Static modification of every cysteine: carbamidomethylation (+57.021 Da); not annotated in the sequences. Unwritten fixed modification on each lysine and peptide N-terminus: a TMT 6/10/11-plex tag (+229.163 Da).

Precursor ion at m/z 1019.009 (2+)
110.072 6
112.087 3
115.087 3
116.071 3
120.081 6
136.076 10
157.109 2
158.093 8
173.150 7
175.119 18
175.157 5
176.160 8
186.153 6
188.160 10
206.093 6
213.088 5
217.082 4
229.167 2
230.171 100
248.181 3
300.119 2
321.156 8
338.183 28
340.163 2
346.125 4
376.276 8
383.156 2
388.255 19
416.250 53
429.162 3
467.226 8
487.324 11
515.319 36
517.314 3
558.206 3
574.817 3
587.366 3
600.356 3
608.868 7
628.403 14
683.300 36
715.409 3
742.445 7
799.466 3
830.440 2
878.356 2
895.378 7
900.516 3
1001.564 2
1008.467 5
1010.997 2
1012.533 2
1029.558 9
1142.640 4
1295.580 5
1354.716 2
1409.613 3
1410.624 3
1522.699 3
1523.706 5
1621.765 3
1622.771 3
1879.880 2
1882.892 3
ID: WVLNGTELPN[Deamidated]SEEYR, 99%
Calculated monoisotopic mass: 2036.0054 Da; Explained intensity: 81%; Bonds covered: 12 of 14; From protein: Titin (Ttn, A2ASS6); Position in protein: 34859-34873; Measured neutral mass: 2036.003 Da
What each peak is:
110.072 6 unknown
112.087 3 immonium R-NH3
115.087 3 unknown
116.071 3 unknown
120.081 6 unknown
136.076 10 immonium Y
157.109 2 y1-H2O
158.093 8 y1-NH3
173.150 7 unknown
175.119 18 y1
175.157 5 unknown
176.160 8 unknown
186.153 6 unknown
188.160 10 unknown
206.093 6 unknown
213.088 5 int. PN[Deamidated]
217.082 4 int. SE
229.167 2 unknown
230.171 100 tag ion
248.181 3 unknown
300.119 2 int. PN[Deamidated]S
321.156 8 y2-NH3
338.183 28 y2
340.163 2 unknown
346.125 4 int. SEE
376.276 8 unknown
383.156 2 unknown
388.255 19 a1
416.250 53 b1
429.162 3 int. PN[Deamidated]SE
467.226 8 y3
487.324 11 a2
515.319 36 b2
517.314 3 unknown
558.206 3 int. PN[Deamidated]SEE
574.817 3 unknown
587.366 3 unknown
600.356 3 unknown
608.868 7 unknown
628.403 14 b3
683.300 36 y5
715.409 3 unknown
742.445 7 b4
799.466 3 b5
830.440 2 unknown
878.356 2 y7-NH3
895.378 7 y7
900.516 3 b6
1001.564 2 a7
1008.467 5 y8
1010.997 2 unknown
1012.533 2 b7-NH3
1029.558 9 b7
1142.640 4 b8
1295.580 5 y11
1354.716 2 b10
1409.613 3 y12
1410.624 3 y12 isotope
1522.699 3 y13
1523.706 5 y13 isotope
1621.765 3 y14
1622.771 3 y14 isotope
1879.880 2 unknown
1882.892 3 unknown

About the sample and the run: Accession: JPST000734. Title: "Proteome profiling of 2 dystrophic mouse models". The analysed material came from Mus musculus. Recorded for this sample: strain: C57BL/6 background; material: tibialis anterior muscle; health: mixed: healthy and Duchenne muscular dystrophy models; multiplexed genotypes: wild type, mdx, mdx52 (3 mice each); fraction: IEF fraction 18. The protease used was trypsin. MS/MS on Q Exactive, fragmentation by HCD.